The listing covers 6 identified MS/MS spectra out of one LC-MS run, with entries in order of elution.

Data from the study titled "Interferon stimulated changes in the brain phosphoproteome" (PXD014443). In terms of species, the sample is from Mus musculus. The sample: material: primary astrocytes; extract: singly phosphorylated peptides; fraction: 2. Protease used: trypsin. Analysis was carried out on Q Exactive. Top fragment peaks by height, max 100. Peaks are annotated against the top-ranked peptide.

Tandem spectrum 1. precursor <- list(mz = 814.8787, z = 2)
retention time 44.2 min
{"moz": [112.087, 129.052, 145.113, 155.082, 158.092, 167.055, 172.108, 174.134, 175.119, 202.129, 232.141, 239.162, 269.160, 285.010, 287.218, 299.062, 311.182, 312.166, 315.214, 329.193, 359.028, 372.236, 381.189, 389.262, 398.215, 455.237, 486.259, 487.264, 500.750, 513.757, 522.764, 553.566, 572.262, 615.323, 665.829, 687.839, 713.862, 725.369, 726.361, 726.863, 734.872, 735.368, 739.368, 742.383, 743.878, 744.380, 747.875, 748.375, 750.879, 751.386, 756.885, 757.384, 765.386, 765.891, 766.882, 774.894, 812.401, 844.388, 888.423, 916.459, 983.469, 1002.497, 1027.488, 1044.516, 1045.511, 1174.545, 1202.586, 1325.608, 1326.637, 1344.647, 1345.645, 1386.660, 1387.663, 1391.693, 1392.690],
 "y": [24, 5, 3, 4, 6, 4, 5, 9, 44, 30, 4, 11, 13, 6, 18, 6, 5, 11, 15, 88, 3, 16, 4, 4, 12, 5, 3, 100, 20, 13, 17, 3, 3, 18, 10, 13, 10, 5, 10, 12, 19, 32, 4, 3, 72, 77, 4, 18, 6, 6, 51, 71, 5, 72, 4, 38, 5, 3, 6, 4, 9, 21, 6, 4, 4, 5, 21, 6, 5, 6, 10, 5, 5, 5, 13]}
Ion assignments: y1 +R at 175.119, y2 +G at 232.141, y3 +P at 329.193, b1 +(itraq4)-G at 202.129, b2 +L at 315.214, b3 +G at 372.236, b4 +D at 487.264, b5 +Q at 615.323, y1-NH3 at 158.092, y3-H2O at 311.182, y3-NH3 at 312.166, y4-H3PO4 at 398.215, y9-H3PO4 at 916.459, y10-H3PO4 at 1044.516, y10-H3PO4++ at 522.764, b11-H3PO4 at 1202.586, a1 at 174.134, a2 at 287.218, parent-H3PO4++ at 765.891, int(PG) at 155.082, immonium R-NH3 at 112.087, y10-H3PO4 isotope at 1045.511
Best match: (itraq4)-GLGDQSSSRTS(ph)PGR (90%)
Modifications: an iTRAQ 4-plex tag on the N-terminus and phosphorylation on S11; Formula: C58[13C]3H106N22[15N]O27P; Residues whose order the peaks leave open: S6-S11

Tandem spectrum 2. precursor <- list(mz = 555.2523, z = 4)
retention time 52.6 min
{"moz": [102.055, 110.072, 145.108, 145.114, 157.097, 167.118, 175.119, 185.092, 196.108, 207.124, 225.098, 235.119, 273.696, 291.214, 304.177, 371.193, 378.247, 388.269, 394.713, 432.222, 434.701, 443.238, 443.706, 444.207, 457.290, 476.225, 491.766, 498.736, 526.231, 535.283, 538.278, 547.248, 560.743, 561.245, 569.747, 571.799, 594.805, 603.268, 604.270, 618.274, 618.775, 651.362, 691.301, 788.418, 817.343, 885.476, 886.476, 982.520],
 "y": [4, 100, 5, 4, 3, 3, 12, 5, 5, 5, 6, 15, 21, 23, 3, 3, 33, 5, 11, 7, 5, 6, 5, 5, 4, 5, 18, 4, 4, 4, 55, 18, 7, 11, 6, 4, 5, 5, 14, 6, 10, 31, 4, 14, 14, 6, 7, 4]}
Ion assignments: y1 +K(itraq4) at 291.214, y2 +S at 378.247, y3 +C(cam) at 538.278, y4 +L at 651.362, y5 +H at 788.418, y5++ at 394.713, y6 +P at 885.476, y6++ at 443.238, y7 +P at 982.520, y7++ at 491.766, y8++ +S at 535.283, b3 +(itraq4)-GTE at 432.222, b4 +D at 547.248, b5 +G at 604.270, b6 +S at 691.301, y9-H2O++ at 594.805, b8-H3PO4 at 817.343, b10-H3PO4++ at 526.231, b11-H3PO4++ at 569.747, b12-H3PO4++ at 618.274, int(SP-CO) at 157.097, int(SP) at 185.092, int(PH-CO) at 207.124, int(HS) at 225.098, int(PH) at 235.119, immonium E at 102.055, immonium H at 110.072, intact tag at 145.108, b12-H3PO4++ isotope at 618.775, y6 isotope at 886.476
Best match: (itraq4)-GTEDGSGS(ph)PHSPPHLC(cam)SK(itraq4) (95%)
Modifications: an iTRAQ 4-plex tag on the N-terminus, phosphorylation on S8, carbamidomethylation on C16 and an iTRAQ 4-plex tag on K18; Formula: C83[13C]6H141N26[15N]2O34PS; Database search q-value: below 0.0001; Residues whose order the peaks leave open: G1-E3, G7-H10

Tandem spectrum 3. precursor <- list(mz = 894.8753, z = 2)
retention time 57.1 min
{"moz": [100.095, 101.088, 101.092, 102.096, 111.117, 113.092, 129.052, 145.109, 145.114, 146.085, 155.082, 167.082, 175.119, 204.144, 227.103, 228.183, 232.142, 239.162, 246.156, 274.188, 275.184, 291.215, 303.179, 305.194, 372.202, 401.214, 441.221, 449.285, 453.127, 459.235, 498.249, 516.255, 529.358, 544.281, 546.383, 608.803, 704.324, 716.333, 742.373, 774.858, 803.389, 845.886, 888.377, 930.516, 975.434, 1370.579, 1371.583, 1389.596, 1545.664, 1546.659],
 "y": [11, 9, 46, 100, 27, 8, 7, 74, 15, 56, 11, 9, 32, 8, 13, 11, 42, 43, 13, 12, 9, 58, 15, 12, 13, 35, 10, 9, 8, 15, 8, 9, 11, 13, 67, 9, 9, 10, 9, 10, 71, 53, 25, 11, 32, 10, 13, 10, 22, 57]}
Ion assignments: y3 +REP at 401.214, y6 +SSE at 704.324, y7 +V at 803.389, y9 +GD at 975.434, b1 +(itraq4)-S at 232.142, b2 +A at 303.179, y2-H2O at 227.103, b3-H3PO4 at 372.202, b4-H3PO4 at 459.235, b5-H3PO4 at 516.255, b7-H3PO4 at 716.333, b9-H3PO4 at 888.377, a1 at 204.144, a2 at 275.184, parent-H3PO4++ at 845.886, intact tag at 145.109
Best match: (itraq4)-SAS(ph)SGAEGDVSSEREP (85%); (itraq4)-SASS(ph)GAEGDVSSEREP (15%)
Modifications: an iTRAQ 4-plex tag on the N-terminus and phosphorylation on S3; Formula: C64[13C]3H110N20[15N]O34P; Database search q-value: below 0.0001; Residues whose order the peaks leave open: S3-E7, G8-D9, S11-E13, R14-P16

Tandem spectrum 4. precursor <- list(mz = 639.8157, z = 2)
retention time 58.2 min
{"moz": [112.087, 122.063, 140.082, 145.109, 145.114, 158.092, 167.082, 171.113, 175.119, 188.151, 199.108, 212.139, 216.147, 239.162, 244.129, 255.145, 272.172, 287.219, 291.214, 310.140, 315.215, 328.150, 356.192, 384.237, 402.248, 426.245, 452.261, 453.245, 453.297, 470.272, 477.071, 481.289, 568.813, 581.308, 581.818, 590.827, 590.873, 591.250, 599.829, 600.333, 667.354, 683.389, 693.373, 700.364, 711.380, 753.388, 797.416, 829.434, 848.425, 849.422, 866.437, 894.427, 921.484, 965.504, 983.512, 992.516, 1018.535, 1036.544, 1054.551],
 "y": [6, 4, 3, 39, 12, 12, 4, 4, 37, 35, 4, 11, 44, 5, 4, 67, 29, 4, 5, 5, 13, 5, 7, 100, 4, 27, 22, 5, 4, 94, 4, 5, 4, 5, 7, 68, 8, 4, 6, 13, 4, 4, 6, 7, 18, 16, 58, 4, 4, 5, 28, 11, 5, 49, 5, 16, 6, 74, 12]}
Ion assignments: y1 +R at 175.119, y2 +P at 272.172, y4 +PT at 470.272, y6 +TE at 700.364, y7 +P at 797.416, b1 +(itraq4)-A at 216.147, b2 +V at 315.215, y1-NH3 at 158.092, y2-NH3 at 255.145, y3-NH3 at 356.192, y4-H2O at 452.261, y4-NH3 at 453.245, y5-H2O at 581.308, y8-H3PO4 at 866.437, y9-H3PO4 at 965.504, b3-H3PO4 at 384.237, b4-H3PO4 at 481.289, b6-H3PO4 at 711.380, a1 at 188.151, a2 at 287.219, parent-H3PO4++ at 590.827, int(PT-CO) at 171.113, int(PT) at 199.108, int(PTE-H2O) at 310.140, int(PTE) at 328.150, immonium R-NH3 at 112.087, intact tag at 145.109
Best match: (itraq4)-AVS(ph)PTEPTPR (99%)
Modifications: an iTRAQ 4-plex tag on the N-terminus and phosphorylation on S3; Formula: C49[13C]3H88N14[15N]O20P; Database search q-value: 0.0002; Residues whose order the peaks leave open: T5-E6, P7-T8

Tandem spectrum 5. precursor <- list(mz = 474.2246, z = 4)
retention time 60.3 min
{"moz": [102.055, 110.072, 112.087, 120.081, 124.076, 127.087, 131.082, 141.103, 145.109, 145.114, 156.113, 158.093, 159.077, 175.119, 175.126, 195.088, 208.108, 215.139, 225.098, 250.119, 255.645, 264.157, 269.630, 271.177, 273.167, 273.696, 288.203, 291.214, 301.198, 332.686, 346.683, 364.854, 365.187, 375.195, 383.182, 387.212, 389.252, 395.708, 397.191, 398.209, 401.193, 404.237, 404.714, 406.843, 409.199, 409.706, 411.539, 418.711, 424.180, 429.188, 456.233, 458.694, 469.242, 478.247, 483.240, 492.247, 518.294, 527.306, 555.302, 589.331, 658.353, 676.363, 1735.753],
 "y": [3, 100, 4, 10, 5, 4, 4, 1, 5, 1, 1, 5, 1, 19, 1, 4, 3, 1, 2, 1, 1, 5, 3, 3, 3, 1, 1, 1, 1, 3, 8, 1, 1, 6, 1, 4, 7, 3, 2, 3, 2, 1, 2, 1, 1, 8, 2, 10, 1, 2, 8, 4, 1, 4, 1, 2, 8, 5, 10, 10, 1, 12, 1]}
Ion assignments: y1 +R at 175.119, y2 +L at 288.203, y3 +T at 389.252, y4 +E at 518.294, y5 +A at 589.331, y6 +S at 676.363, b1 +(itraq4)-Q at 273.167, b2 +N at 387.212, b6++ at 424.180, b9+++ +SFH at 406.843, y1-NH3 at 158.093, y2-NH3 at 271.177, y6-H2O at 658.353, y7-H2O++ at 398.209, b3-H3PO4 at 456.233, b4-H3PO4 at 555.302, b5-H3PO4++ at 346.683, b6-H3PO4++ at 375.195, b7-H3PO4++ at 418.711, b7-H2O++ at 458.694, b8-H3PO4++ at 492.247, int(SA-CO) at 131.082, int(SA) at 159.077, int(HG) at 195.088, int(TL) at 215.139, int(HS) at 225.098, int(HGSF) at 429.188, immonium E at 102.055, immonium H at 110.072, immonium R-NH3 at 112.087, immonium F at 120.081, intact tag at 145.109
Best match: (itraq4)-QNS(ph)VHGSFHSAETLR (99%)
Modifications: an iTRAQ 4-plex tag on the N-terminus and phosphorylation on S3; Formula: C74[13C]3H121N25[15N]O28P; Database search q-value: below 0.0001; Residues whose order the peaks leave open: S3-G6, S7-H9

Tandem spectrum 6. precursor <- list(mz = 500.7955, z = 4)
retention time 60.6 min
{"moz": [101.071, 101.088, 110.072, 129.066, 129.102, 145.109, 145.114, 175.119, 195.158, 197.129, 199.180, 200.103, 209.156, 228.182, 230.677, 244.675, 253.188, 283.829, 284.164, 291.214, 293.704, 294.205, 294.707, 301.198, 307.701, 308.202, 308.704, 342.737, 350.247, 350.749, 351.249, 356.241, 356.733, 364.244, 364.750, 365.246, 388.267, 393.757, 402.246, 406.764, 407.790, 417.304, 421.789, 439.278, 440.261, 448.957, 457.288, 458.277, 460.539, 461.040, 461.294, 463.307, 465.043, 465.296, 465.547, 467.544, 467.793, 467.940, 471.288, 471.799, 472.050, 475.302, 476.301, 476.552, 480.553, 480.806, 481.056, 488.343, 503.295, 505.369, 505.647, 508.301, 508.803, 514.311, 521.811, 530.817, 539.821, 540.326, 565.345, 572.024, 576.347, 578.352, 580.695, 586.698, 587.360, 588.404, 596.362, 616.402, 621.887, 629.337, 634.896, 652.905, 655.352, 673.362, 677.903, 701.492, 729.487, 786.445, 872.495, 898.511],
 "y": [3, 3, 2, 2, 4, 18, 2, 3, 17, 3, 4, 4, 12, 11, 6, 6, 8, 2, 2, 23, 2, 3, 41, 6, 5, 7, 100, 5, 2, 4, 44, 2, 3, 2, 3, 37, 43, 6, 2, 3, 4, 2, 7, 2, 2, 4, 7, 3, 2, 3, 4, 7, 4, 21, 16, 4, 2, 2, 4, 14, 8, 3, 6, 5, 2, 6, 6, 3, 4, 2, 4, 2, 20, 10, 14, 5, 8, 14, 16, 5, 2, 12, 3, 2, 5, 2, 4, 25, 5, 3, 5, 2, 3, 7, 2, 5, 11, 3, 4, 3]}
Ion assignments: y1 +K(itraq4) at 291.214, y2 +P at 388.267, y3 +S at 475.302, y4 +T at 576.347, b1 +(itraq4)-K(itraq4) at 417.304, b1++ at 209.156, b2 +A at 488.343, b2++ at 244.675, b3 +Q at 616.402, b3++ at 308.704, b4 +I at 729.487, b4++ at 365.246, b5++ +I at 421.789, y3-H2O at 457.288, y3-NH3 at 458.277, y7-H3PO4++ at 530.817, y8-H3PO4++ at 587.360, b4-H2O++ at 356.241, b4-NH3++ at 356.733, b6-H3PO4++ at 463.307, b6-H2O++ at 503.295, a3 at 588.404, a4 at 701.492, parent-H3PO4++++ at 476.301, immonium Q at 101.071, intact tag at 145.109, parent-H3PO4++++ isotope at 476.552
Best match: (itraq4)-K(itraq4)AQIIT(ph)EK(itraq4)TSPK(itraq4) (98%)
Modifications: an iTRAQ 4-plex tag on the N-terminus, an iTRAQ 4-plex tag on K1, phosphorylation on T6, an iTRAQ 4-plex tag on K8 and an iTRAQ 4-plex tag on K12; Formula: C75[13C]12H155N20[15N]4O26P; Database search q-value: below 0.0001; Residues whose order the peaks leave open: T6-K8